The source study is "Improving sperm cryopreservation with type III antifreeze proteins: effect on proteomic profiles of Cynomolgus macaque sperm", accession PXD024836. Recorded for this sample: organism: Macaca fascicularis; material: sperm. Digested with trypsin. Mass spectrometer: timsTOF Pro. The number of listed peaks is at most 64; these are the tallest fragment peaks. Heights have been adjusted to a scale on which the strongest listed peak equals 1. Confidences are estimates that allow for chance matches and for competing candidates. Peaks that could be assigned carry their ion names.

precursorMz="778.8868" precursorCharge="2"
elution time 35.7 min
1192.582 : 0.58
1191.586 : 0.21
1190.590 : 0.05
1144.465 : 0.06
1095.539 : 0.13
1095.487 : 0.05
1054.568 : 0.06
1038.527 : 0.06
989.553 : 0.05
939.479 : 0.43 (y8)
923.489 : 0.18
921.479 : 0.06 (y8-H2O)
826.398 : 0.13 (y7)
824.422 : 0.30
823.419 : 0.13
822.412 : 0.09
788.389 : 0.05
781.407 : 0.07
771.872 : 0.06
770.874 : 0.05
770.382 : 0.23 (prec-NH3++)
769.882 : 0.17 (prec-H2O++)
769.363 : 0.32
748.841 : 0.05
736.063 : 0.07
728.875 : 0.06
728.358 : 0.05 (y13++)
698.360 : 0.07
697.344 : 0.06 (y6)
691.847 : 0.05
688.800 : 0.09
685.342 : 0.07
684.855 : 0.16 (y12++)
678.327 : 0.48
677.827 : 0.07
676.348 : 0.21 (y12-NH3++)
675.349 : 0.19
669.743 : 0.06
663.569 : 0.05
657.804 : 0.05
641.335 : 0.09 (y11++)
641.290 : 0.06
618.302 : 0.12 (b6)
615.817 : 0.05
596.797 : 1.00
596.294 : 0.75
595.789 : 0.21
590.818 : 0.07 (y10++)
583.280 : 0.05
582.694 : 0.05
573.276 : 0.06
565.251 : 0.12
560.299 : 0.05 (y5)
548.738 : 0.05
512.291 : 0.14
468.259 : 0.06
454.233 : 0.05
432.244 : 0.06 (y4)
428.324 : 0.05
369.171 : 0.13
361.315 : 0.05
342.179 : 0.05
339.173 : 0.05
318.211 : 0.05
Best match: TSSTQILEHQDAVK
ID confidence: 99%
PTMs: none
Formula: C65H109N19O25
Theoretical neutral mass: 1555.7842 Da
Precursor mass error: -16.1 ppm
Bonds covered: 9 of 13
Termini: one end was not made by the enzyme
Order not shown by the fragments: Q5-I6, D11-K14